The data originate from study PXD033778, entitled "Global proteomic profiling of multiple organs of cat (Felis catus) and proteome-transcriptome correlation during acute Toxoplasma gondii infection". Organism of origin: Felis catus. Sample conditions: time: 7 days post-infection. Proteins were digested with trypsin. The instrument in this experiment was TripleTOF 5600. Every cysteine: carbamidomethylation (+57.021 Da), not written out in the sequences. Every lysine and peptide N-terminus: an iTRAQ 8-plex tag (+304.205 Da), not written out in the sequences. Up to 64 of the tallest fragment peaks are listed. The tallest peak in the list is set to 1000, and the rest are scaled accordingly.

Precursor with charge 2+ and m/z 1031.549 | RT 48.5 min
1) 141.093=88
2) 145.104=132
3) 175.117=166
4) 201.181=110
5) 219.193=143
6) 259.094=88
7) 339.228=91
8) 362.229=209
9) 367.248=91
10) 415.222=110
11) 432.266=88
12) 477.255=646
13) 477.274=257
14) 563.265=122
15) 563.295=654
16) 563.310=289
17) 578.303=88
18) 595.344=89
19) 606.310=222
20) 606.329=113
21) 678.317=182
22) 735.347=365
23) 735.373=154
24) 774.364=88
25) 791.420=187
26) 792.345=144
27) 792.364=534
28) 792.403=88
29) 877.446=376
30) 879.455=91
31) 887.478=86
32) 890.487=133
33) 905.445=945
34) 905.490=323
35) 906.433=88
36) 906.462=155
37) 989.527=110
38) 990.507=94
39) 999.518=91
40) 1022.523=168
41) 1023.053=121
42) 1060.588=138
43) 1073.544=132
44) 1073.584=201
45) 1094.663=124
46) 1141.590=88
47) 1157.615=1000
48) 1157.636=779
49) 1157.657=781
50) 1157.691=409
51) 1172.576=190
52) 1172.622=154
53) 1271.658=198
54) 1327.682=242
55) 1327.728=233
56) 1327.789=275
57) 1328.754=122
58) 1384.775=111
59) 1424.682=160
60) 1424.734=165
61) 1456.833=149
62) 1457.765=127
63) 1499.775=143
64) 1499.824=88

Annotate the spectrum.
y1 at 175.117 | b1 at 362.229 | b2 at 477.255 | y5 at 563.295 | a3 at 578.303 | int. PAVVID at 595.344 | b3 at 606.310 | y6 at 678.317 | b4 at 735.347 | b5-H2O at 774.364 | y7 at 791.420 | b5 at 792.364 | y8 at 890.487 | b6 at 905.445 | y9 at 989.527 | p-H2O²⁺ at 1022.523 | y10 at 1060.588 | b8 at 1073.544 | y11 at 1157.636 | b9 at 1172.622 | b10 at 1271.658 | y13 at 1327.728 | b11 at 1384.775 | b12 at 1499.775

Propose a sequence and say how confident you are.
1. GDEEGIPAVVIDMSGLR (confidence 0.99)

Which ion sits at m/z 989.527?
Ion y9 is the peak at m/z 989.527: the last 9 residues (VVIDMSGLR), charge 1+.